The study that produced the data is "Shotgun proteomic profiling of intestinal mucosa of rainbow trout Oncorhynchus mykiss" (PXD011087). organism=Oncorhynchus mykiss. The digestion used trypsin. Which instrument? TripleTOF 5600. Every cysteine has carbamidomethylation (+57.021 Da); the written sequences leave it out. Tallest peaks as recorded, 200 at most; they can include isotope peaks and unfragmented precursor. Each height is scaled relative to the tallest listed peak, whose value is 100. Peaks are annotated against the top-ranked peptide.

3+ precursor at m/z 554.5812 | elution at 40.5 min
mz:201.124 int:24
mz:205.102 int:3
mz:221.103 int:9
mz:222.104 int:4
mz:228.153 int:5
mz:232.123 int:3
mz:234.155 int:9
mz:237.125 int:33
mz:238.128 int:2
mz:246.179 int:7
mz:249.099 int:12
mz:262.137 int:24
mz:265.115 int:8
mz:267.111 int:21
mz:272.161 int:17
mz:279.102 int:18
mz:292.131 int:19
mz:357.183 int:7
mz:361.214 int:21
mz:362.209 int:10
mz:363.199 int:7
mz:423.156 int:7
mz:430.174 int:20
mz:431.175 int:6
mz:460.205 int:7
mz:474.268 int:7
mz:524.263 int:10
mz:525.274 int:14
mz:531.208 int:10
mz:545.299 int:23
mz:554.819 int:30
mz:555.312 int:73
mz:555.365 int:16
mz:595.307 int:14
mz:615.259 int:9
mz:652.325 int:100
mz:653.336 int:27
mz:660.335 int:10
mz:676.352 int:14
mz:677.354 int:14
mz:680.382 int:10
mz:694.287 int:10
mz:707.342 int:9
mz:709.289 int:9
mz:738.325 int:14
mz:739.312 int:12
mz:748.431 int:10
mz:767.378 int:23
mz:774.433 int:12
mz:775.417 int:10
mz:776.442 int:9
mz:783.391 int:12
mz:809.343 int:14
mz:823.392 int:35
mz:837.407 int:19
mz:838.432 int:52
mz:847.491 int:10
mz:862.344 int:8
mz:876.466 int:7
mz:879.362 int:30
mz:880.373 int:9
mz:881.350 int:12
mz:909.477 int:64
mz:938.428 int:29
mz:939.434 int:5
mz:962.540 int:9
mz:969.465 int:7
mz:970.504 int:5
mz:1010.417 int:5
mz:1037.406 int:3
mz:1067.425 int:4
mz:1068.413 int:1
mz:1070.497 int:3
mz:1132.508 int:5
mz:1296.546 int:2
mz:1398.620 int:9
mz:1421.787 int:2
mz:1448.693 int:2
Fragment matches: y2 +DK 262.137, y3 +V 361.214, y4 +Y 524.263, y5 +A 595.307, y6 +G 652.325, b2 +TY 265.115, b4 +EH 531.208, b5 +Y 694.287, b7 +NA 879.362, b8 +M 1010.417, b9 +G 1067.425, b7-NH3 862.344, a2 237.125, internal GAY 292.131, internal YEH 430.174, a2 13C 238.128, internal YEH 13C 431.175, b7 13C 880.373
Putative IDs:
#1 TYEHYNAMGAYVDK, 99%
Mass error: +1.6 ppm; Explained intensity: 29%; Bonds covered: 9 of 13; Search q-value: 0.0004; Order taken from the database: T1-Y2, E3-H4, N6-A7, D13-K14